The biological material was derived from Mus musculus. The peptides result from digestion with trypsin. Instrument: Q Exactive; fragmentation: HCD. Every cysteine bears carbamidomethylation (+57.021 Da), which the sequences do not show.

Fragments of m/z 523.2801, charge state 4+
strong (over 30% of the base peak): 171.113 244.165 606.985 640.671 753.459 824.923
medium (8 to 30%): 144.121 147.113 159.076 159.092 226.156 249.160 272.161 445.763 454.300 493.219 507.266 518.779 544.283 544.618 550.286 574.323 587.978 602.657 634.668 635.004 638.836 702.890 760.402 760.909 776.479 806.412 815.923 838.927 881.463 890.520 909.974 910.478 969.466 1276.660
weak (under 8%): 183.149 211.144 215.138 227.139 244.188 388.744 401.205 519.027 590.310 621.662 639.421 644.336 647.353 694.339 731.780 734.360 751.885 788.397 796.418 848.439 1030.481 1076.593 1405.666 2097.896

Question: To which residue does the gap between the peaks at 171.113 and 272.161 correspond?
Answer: The residue matching the gap of 101.048 is threonine (T), residue mass 101.048.

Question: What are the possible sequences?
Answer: GITGIEDKEAWHGK(+114.04)PLPK
ID confidence: 99%

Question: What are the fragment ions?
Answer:
147.113	y1
244.165	y2
454.300	y4
753.459	y6
890.520	y7
445.763	y7^2+
1076.593	y8
574.323	y9^2+
1276.660	y10
638.836	y10^2+
702.890	y11^2+
760.402	y12^2+
507.266	y12^3+
824.923	y13^2+
550.286	y13^3+
881.463	y14^2+
587.978	y14^3+
909.974	y15^2+
606.985	y15^3+
640.671	y16^3+
171.113	b2
272.161	b3
226.156	y2-H2O
227.139	y2-NH3
751.885	y12-NH3^2+
815.923	y13-H2O^2+
796.418	b8-H2O
518.779	prec-H2O^4+
519.027	prec-NH3^4+
159.076	int. TG
183.149	int. PL-CO
211.144	int. PL
215.138	int. IT
159.092	imm(W)
760.909	y12^2+ iso1
910.478	y15^2+ iso1

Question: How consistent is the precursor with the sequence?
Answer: The computed m/z is 523.2812; the error is therefore -2.1 ppm.

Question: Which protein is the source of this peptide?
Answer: Transketolase (Tkt, P40142), residues 247 to 264.